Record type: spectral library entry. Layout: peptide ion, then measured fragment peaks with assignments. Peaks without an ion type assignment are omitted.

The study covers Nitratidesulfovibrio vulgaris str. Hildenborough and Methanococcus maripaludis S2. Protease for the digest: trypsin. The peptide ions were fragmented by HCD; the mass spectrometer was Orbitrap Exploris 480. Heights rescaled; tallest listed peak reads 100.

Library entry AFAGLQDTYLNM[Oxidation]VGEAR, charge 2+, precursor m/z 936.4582
101.071 14 imm Q
120.081 33 imm F
136.076 46 imm Y
143.118 19 int GL-CO
171.114 36 int GL
175.120 32 y1+
191.118 33 a2+
219.114 46 b2+
242.151 21 int LQ
244.094 15 int QD
246.158 33 y2+
290.151 28 b3+
299.173 14 int GLQ
347.173 43 b4+
432.221 48 y4+
460.260 33 b5+
531.291 30 y5+
678.326 26 y6+
697.824 18 y12-H2O++
728.371 27 y7-CH4SO+
774.359 35 y7-H2O+
792.371 74 y7+
841.461 33 y8-CH4SO+
905.456 60 y8+
1004.519 29 y9-CH4SO+
1068.520 57 y9+
1169.567 57 y10+
1220.598 41 y11-CH4SO+
1284.597 100 y11+
1348.661 49 y12-CH4SO+
1395.634 18 y12-NH3+
1412.659 77 y12+
Chance of being right: 99%

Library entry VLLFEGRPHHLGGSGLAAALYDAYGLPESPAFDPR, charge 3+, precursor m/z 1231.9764
110.072 3 imm H
175.120 6 y1+
272.173 100 y2+
702.364 6 y6+
789.390 6 y7+
815.486 6 b7+
835.963 5 b16++
836.465 9 b16++ iso1
871.481 10 b17++
871.981 13 b17++ iso1
907.003 12 b18++
907.502 19 b18++ iso1
942.521 19 b19++
943.020 26 b19++ iso1
999.062 12 b20++
999.563 20 b20++ iso1
1015.487 38 y9+
1049.599 6 b9+
1080.595 4 b21++
1081.097 6 b21++ iso1
1128.579 3 y10+
1138.123 11 b22++
1173.627 11 b23++
1174.124 19 b23++ iso1
1185.594 13 y11+
1226.287 5 p-NH3+++
1255.173 4 b24++
1283.686 10 b25++
1340.224 8 b26++
1348.643 6 y12+
1419.708 4 y13+
Chance of being right: 99%

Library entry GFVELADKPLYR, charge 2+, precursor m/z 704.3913
120.081 19 imm F
136.076 17 imm Y
175.120 35 y1+
177.103 31 a2+
201.124 14 int VE-CO
205.098 44 b2+
229.119 23 int VE
304.167 38 b3+
315.168 26 int ADK
433.210 33 b4+
488.288 25 y8++
543.800 10 y9-H2O++
548.321 100 y4+
552.808 25 y9++
602.343 34 y10++
676.418 79 y5+
791.445 52 y6+
862.483 96 y7+
975.568 64 y8+
1104.609 68 y9+
1203.679 16 y10+
Chance of being right: 99%

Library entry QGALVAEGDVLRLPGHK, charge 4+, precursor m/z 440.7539
102.055 49 imm E
110.072 64 imm H
129.103 84 y1-H2O+
130.087 16 y1-NH3+
147.114 37 y1+
257.125 44 b3+
328.189 35 int DVL
352.200 18 b4-H2O+
370.209 56 b4+
410.763 17 y7++
460.298 21 y8++
469.278 34 b5+
537.316 23 y10-H2O++
546.323 100 y10++
601.837 45 y11-H2O++
610.842 69 y11++
646.361 56 y12++
651.353 52 b7-H2O+
Chance of being right: 99%

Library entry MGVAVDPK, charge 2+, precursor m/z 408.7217
104.053 74 imm M
129.103 67 y1-H2O+
130.087 16 y1-NH3+
147.113 56 y1+
189.070 22 b2+
226.156 12 y2-H2O+
244.167 100 y2+
288.139 14 b3+
529.302 24 y5+
628.360 9 y6+
685.389 49 y7+
Chance of being right: 99%